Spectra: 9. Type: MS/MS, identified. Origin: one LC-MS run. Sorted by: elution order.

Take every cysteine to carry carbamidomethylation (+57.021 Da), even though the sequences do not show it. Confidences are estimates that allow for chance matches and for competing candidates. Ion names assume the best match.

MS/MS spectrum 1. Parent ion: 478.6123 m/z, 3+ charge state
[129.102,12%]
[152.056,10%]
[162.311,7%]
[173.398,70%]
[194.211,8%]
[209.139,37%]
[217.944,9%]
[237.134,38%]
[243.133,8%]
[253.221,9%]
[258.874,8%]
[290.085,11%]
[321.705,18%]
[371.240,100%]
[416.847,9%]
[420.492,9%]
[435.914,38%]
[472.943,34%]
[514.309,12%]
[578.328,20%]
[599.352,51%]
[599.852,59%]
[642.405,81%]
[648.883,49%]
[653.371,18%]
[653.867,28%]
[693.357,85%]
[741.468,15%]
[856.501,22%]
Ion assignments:
129.10  y1-18
209.14  a2
237.13  b2
243.13  internal-EI
321.71  y6^2
371.24  y7^2
578.33  b5
599.35  y11^2
599.85  y11^2 M+1
642.41  y6
648.88  y12^2
693.36  b6
741.47  y7
856.50  y8
Proposed sequence: HVEIVDVGKRPGK
Assignment confidence: probable, 90%
From protein: uroporphyrinogen-III C-methyltransferase (nasF, A0A0D8FYQ2) | Location: 49-61 | Species: Ferrimicrobium acidiphilum

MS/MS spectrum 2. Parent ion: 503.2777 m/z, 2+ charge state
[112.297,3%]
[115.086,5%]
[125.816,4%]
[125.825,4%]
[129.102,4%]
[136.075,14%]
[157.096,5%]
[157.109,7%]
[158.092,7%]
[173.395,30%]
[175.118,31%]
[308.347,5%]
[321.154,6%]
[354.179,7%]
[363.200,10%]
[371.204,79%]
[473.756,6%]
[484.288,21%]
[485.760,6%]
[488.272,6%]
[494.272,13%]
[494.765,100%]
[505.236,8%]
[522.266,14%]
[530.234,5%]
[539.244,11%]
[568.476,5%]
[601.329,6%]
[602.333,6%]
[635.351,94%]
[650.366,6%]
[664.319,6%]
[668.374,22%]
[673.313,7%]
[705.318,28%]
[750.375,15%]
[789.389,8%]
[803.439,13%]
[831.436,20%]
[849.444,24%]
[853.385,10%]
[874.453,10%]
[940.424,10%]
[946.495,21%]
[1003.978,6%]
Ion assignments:
136.08  immonium Y
157.11  y1-18
158.09  y1-17
175.12  y1
321.15  y2-17
354.18  b3-17
371.20  b3
484.29  b4
494.27  parent-18^2
494.77  parent-17^2
505.24  y4-17
522.27  y4
635.35  y5
650.37  b6-18
668.37  b6
750.38  y6
803.44  a7
831.44  b7
849.44  y7
Proposed sequence: RVDIPSYR
Assignment confidence: secure, 99%
From protein: Small ribosomal subunit protein uS4 (rpsD, A0A0D8FYR5) | Location: 132-139 | Species: Ferrimicrobium acidiphilum

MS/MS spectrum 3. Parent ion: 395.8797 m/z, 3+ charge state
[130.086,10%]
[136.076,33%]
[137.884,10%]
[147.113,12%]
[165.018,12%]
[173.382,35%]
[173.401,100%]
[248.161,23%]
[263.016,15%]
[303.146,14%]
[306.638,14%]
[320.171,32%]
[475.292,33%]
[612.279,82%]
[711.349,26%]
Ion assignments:
130.09  y1-17
136.08  immonium Y
147.11  y1
248.16  y2
303.15  b2-17
306.64  b4^2
320.17  b2
475.29  y4
612.28  b4
711.35  b5
Proposed sequence: YRYEVLNTK
Assignment confidence: secure, 99%
From protein: Type I restriction enzyme EcoKI subunit R (FEAC_19760, A0A0D8FT05) | Location: 1356-1364 | Species: Ferrimicrobium acidiphilum

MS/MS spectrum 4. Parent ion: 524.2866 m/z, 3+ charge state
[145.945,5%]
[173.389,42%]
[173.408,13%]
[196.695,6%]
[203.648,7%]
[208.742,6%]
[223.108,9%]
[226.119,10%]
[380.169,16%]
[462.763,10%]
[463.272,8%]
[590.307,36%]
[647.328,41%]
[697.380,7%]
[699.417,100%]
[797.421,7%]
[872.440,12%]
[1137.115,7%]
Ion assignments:
226.12  internal-PQ
380.17  b5
462.76  y8^2
590.31  b7
647.33  b8
699.42  y6
872.44  b10
Proposed sequence: HGGAGPIGPQPVTVQR
Assignment confidence: probable, 90%
From protein: Ycf48-like protein (FEAC_23920, A0A0D8FUA9) | Location: 372-387 | Species: Ferrimicrobium acidiphilum

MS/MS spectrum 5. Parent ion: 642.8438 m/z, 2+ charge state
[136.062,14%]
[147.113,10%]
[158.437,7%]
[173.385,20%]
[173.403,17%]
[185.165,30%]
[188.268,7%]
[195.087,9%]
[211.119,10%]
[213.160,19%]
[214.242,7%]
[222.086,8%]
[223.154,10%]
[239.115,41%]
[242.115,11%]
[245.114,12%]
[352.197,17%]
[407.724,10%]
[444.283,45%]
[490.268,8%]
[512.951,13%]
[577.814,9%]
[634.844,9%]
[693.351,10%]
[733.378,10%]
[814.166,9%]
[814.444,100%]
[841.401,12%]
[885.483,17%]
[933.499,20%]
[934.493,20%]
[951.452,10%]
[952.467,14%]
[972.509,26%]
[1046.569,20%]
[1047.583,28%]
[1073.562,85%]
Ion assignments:
147.11  y1
211.12  a2
239.12  b2
352.20  b3
444.28  y4
733.38  y7
841.40  b8
933.50  y9
1046.57  y10
Proposed sequence: THLSISSDPSLK
Assignment confidence: probable, 90%
From protein: Formate--tetrahydrofolate ligase (fhs, A0A0D8FUQ0) | Location: 496-507 | Species: Ferrimicrobium acidiphilum
Looks chimeric with: IVTSAPVQSVER (2+), giving b2 213.16, y7 814.44, y8 885.48, y9 972.51, y10 1073.56

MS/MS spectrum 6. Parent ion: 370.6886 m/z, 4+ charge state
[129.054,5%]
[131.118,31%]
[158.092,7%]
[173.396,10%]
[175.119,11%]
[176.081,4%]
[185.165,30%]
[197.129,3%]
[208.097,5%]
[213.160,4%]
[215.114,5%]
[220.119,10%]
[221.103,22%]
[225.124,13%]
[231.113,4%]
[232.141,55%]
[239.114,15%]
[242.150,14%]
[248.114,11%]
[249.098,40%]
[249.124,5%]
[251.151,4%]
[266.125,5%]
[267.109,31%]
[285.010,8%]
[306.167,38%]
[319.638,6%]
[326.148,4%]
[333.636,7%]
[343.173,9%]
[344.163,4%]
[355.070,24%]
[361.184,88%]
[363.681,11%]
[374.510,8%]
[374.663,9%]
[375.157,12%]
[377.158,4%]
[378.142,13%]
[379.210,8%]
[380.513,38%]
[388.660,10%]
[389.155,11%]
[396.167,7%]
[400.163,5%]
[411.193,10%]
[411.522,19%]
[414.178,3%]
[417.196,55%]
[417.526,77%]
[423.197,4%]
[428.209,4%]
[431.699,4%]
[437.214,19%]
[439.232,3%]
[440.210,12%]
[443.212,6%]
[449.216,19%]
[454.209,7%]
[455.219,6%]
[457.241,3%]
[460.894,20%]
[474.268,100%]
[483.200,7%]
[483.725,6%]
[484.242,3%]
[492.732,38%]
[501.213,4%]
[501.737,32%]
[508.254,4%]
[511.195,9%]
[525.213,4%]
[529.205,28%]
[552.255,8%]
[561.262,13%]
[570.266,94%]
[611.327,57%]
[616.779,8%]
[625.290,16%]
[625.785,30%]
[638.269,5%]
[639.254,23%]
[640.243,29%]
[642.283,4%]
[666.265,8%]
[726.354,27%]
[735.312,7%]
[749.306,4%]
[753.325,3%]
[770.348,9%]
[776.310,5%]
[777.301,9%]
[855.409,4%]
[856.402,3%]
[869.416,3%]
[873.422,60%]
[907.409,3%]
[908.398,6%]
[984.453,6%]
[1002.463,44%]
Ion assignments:
158.09  y1-17
175.12  y1
185.17  a2
213.16  b2
215.11  y2-17
232.14  y2
239.11  internal-HE-28
242.15  internal-LQ
249.10  internal-HE-18
251.15  internal-HL
266.13  internal-QH
267.11  internal-HE
306.17  y5^2
343.17  y3-18
361.18  y3
363.68  y6^2
379.21  internal-LQH
380.51  y9^3
396.17  internal-HEF-18
400.16  internal-FDH
414.18  internal-HEF
423.20  y10^3
428.21  y7-18^2
437.21  y7^2
457.24  y4-17
460.89  y11^3
474.27  y4
492.73  y8-18^2
501.74  y8^2
508.25  internal-LQHE
529.21  internal-HEFD
561.26  y9-18^2
570.27  y9^2
611.33  y5
625.29  y10-18^2
625.79  y10-17^2
726.35  y6
855.41  y7-18
856.40  y7-17
869.42  b7
873.42  y7
984.45  y8-18
1002.46  y8
Proposed sequence: VLQHEFDHLEGR
Assignment confidence: secure, 99%
From protein: Peptide deformylase (def, A0A0D8FST1) | Location: 127-138 | Species: Ferrimicrobium acidiphilum

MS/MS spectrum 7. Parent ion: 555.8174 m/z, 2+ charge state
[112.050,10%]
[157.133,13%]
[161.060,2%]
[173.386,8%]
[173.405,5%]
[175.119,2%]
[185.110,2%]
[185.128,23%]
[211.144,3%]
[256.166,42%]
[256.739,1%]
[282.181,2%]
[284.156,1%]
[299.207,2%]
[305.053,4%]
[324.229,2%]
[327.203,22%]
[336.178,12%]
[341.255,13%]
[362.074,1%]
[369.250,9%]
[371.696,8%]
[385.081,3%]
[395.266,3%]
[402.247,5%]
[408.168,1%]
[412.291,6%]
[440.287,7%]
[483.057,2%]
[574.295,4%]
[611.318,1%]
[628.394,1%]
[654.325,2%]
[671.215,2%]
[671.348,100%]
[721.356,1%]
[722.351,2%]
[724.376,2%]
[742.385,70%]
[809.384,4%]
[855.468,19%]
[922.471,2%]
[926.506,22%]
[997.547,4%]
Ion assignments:
157.13  a2
175.12  y1
185.13  b2
256.17  b3
282.18  internal-IAP
327.20  internal-AAIA
336.18  y6^2
341.26  a4
369.25  b4
371.70  y7^2
402.25  y3
412.29  a5
440.29  b5
574.30  y5
654.33  y6-17
671.35  y6
724.38  y7-18
742.39  y7
855.47  y8
926.51  y9
997.55  y10
Proposed sequence: LAAIAPGDINR
Assignment confidence: secure, 99%
From protein: L-lysine--8-amino-7-oxononanoate transaminase (bioK1, A0A0D8FYE0) | Location: 98-108 | Species: Ferrimicrobium acidiphilum

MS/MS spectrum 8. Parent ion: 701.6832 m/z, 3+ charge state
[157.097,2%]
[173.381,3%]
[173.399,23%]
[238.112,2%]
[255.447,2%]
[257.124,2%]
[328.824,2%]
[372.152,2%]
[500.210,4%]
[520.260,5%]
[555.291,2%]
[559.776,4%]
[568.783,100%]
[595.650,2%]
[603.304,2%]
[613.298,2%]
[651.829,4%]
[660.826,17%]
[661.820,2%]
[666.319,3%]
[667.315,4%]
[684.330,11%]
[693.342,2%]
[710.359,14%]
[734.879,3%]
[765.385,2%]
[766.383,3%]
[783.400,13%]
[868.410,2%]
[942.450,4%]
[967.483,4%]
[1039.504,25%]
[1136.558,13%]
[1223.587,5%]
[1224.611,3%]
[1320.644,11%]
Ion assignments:
257.12  internal-QQ
372.15  internal-DQQ
500.21  b5
520.26  y10^2
559.78  y11-18^2
568.78  y11^2
613.30  b6
660.83  y13^2
666.32  b7-18
684.33  b7
710.36  y14^2
765.39  b8-18
783.40  b8
868.41  y8-17
942.45  y9
967.48  b10
1039.50  y10
1136.56  y11
1223.59  y12
1320.64  y13
Proposed sequence: GDQQALAVPSPPGTTQSSAYK
Assignment confidence: probable, 90%
From protein: Uncharacterized protein (FEAC_08730, A0A0D8FWT2) | Location: 194-214 | Species: Ferrimicrobium acidiphilum

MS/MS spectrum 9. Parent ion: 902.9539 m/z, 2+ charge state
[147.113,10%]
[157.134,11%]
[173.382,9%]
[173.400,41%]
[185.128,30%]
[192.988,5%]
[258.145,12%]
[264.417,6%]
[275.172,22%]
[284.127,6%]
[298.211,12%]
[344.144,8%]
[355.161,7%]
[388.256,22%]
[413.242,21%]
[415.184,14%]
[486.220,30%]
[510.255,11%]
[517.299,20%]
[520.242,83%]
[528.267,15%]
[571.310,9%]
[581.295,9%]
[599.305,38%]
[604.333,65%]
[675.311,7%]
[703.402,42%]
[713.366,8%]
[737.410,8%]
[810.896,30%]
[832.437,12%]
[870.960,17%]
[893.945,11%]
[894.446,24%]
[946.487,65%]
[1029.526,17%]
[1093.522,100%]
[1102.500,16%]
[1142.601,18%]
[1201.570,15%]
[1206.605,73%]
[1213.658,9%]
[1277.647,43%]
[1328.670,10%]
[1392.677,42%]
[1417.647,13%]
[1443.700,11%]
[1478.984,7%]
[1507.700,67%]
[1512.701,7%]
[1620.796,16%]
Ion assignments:
147.11  y1
157.13  a2
185.13  b2
258.15  y2-17
275.17  y2
298.21  b3
344.14  internal-IDD
388.26  y3
413.24  b4
415.18  internal-AIDD
510.26  b5-18
517.30  y4
528.27  b5
571.31  a6
581.30  b6-18
599.31  b6
604.33  y5
703.40  y6
810.90  y14^2
832.44  y7
870.96  parent-64^2
893.95  parent-18^2
894.45  parent-17^2
946.49  y8
1029.53  y9-64
1093.52  y9
1102.50  b10
1142.60  y10-64
1201.57  b11
1206.61  y10
1277.65  y11
1328.67  y12-64
1392.68  y12
1417.65  b13
1443.70  y13-64
1507.70  y13
1620.80  y14
Proposed sequence: LAIDDALM[+15.9949]NEVSEIQK
Assignment confidence: secure, 99%
From protein: Signal recognition particle protein (ffh, A0A0D8FVN2) | Location: 192-207 | Species: Ferrimicrobium acidiphilum

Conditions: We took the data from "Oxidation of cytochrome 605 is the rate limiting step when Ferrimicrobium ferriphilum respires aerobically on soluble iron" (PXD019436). The biological source of the sample is Ferrimicrobium acidiphilum DSM 19497. Cells lysed in 1% SDS with sonication, reduced with TCEP, alkylated with iodoacetamide, chloroform-methanol precipitated, trypsin digested, SepPak cleaned, basic reverse phase fractionated into 12 fractions; nano C18 LC on Orbitrap Fusion, DDA HCD. The sample: run type: fraction series; strain: DSM 19497; material: cells; fraction: basic reverse phase fraction 07. Cleaved with trypsin. Mass spectrometer: Orbitrap Fusion. Fragmentation method: HCD.